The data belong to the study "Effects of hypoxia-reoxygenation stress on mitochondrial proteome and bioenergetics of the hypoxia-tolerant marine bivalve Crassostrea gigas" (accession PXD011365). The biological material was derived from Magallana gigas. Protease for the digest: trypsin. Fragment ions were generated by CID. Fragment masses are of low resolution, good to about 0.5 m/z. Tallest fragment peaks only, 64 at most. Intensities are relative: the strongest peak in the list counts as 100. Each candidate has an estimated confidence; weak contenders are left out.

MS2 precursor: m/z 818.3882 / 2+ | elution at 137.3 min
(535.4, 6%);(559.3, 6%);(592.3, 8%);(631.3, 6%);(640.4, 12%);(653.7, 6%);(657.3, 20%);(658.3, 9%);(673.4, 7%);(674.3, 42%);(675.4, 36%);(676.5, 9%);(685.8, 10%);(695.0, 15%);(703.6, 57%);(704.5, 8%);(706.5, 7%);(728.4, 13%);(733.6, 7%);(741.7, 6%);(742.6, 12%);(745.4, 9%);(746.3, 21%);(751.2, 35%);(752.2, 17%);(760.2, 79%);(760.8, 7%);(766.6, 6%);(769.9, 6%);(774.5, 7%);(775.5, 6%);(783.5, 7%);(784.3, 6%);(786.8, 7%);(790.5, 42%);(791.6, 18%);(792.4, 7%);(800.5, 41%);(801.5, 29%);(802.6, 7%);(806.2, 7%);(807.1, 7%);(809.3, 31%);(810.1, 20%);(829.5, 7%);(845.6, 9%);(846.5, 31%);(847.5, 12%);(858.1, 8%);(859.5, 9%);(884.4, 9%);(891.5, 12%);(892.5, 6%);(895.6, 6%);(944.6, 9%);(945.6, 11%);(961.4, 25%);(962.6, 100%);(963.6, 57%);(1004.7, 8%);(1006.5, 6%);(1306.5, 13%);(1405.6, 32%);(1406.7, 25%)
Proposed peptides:
- DNNC[Propionamide]GVATDPTFVIV, probability 55%
- other, probability 45%
Observed mass: 1634.762 Da
Identified fragments:
mz,ion
657.3,b6-NH3
658.3,b6-NH3 M+1
674.3,b6
745.4,b7
790.5,y7
791.6,y7 M+1
809.3,parent-H2O++
829.5,b8-NH3
846.5,b8
847.5,b8 M+1
891.5,y8
892.5,y8 M+1
944.6,y9-H2O
961.4,b9
962.6,y9
963.6,y9 M+1
1306.5,b12
1405.6,b13